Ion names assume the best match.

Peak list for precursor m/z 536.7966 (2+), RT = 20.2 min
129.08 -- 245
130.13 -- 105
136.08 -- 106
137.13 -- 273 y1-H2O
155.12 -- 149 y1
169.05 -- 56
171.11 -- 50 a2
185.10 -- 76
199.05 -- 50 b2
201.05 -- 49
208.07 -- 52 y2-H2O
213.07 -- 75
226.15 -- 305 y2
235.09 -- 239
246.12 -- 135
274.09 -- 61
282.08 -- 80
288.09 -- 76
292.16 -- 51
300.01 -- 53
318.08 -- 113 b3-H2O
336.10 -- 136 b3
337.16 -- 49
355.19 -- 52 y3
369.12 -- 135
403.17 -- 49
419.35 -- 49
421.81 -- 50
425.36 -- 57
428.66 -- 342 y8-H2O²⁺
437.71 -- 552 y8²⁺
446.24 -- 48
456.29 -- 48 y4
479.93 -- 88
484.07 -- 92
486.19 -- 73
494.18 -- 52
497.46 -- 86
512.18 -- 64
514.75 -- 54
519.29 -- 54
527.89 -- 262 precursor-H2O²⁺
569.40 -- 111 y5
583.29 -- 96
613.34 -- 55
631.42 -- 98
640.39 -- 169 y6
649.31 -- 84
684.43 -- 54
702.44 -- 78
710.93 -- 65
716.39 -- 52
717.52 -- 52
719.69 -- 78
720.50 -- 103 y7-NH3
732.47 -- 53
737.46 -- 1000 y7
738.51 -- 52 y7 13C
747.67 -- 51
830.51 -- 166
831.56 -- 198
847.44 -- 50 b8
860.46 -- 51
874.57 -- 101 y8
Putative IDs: {"TPHPALTEAK(+8.01)": "firm, 99%"}
Modified residues: a heavy SILAC label on K10; Chemical formula: C41[13C]6H77N11[15N]2O15; Matched intensity: 52%; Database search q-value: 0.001; Protein: Beta-galactosidase (lacZ, P00722); Position in protein: 613-622; Species: Escherichia coli; Precursor neutral mass: 1071.579 Da

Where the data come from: Species of origin: Homo sapiens. The protease used was trypsin. Acquisition: HCD on Orbitrap Ascend. Fragment tolerance: 0.5 m/z.